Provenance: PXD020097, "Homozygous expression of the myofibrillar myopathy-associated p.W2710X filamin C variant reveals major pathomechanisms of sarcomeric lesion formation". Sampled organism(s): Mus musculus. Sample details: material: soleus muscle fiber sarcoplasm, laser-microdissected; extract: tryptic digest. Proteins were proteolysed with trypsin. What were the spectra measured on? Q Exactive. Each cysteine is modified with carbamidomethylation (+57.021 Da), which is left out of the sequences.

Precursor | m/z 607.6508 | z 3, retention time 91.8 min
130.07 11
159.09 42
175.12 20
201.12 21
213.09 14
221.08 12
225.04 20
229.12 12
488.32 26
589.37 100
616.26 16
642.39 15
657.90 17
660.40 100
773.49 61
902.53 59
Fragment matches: y1+ +R (175.12), y4+ +TVI (488.32), y5+ +T (589.37), y6+ +A (660.40), y7+ +L (773.49), y8+ +E (902.53), y6-H2O+ (642.39), b2-NH3+ (213.09), b6-H2O+ (616.26), TV internal (201.12), VE internal (229.12), imm. W (159.09)
Peptide call: QTDSTTWVELATTVIR (0.90)
Modified residues: none
Chemical formula: C79H129N21O28
Precursor error: -0.6 ppm
Cleavages seen: 6 of 15
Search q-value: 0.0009
Protein: Titin (Ttn, A2ASS6)
Protein positions: 22989-23004
Precursor neutral mass: 1819.931 Da